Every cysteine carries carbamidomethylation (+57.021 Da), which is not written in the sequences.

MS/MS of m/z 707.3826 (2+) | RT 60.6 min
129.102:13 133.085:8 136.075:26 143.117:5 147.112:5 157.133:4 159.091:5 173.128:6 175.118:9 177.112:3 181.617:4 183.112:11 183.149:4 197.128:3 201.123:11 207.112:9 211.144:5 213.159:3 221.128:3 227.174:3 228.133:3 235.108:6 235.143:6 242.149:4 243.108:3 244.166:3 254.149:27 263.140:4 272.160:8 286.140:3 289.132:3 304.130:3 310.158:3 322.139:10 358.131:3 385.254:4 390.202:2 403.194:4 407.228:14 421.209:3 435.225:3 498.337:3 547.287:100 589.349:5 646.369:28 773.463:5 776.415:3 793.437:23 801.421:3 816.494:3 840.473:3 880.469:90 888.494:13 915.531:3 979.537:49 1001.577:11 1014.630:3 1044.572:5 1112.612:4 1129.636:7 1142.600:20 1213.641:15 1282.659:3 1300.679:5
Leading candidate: LSAYVSFGGLLMR
Posterior probability: 0.99
Modified residues: none; Molecular formula: C65H104N16O17S; Calculated mass: 1412.7486 Da; Bonds covered: 9 of 12; Source protein: DNA-directed RNA polymerases I, II, and III subunit RPABC3 (Polr2H, Q9VNZ3); Residues: 111-123; Taxon: Drosophila melanogaster
Fragment annotation: 880.469 y8, 979.537 y9, 646.369 y6, 254.149 b3-H2O, 136.075 imm. Y, 793.437 y7, 1142.600 y10, 1213.641 y11, 407.228 a4, 183.112 b2-H2O, 201.123 b2, 322.139 int(SAY), 207.112 int(AY-CO), 175.118 y1, 272.160 b3, 235.108 int(AY), 235.143 int(YV-CO), 173.128 a2, 589.349 y5, 1300.679 y12, 263.140 int(YV), 435.225 b4, 1282.659 y12-H2O, 304.130 int(SAY-H2O), 227.174 int(LL), 228.133 int(GGL), 421.209 int(SAYV), 776.415 y7-NH3, 289.132 y2-NH3, 244.166 a3

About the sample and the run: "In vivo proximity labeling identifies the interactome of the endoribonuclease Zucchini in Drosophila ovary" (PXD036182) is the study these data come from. This one is from Drosophila melanogaster. Recorded for this sample: material: ovary; extract: streptavidin-enriched biotinylated peptides. Digestion: trypsin. How were the spectra acquired? On Orbitrap Eclipse, using HCD.